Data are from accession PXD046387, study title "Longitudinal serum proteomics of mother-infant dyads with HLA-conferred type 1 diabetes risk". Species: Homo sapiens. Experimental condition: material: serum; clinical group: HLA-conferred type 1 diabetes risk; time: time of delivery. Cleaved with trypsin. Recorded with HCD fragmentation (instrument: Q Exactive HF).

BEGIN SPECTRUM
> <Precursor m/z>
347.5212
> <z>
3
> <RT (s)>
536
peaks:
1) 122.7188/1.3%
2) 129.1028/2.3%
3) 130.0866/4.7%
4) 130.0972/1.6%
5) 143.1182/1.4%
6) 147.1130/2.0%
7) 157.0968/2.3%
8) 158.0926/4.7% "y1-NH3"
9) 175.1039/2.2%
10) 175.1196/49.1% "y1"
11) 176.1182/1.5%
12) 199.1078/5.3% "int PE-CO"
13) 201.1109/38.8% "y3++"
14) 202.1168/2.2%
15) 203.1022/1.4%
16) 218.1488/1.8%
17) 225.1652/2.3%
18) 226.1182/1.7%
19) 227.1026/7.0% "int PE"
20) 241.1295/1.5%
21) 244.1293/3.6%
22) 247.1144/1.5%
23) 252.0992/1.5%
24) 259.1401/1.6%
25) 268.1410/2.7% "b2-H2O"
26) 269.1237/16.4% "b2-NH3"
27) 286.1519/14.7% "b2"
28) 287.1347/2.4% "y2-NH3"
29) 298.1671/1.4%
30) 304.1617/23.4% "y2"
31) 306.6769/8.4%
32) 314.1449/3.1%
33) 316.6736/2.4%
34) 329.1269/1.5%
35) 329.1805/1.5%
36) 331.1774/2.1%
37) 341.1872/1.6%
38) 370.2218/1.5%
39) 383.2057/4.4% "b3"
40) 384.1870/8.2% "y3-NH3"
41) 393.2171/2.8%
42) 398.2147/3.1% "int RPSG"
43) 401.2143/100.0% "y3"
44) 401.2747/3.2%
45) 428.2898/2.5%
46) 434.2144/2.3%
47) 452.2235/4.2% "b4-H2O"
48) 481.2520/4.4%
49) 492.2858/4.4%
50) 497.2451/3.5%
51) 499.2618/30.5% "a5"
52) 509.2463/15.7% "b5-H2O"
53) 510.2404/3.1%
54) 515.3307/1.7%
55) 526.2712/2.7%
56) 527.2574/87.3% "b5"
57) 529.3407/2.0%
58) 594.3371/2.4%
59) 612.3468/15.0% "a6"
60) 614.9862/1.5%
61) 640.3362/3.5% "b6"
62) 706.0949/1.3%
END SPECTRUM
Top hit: ERPSGIPER, probability 99%
Mods: none; Formula: C43H73N15O15; Mass error: +0.7 ppm; Cleavages seen: 6 of 8; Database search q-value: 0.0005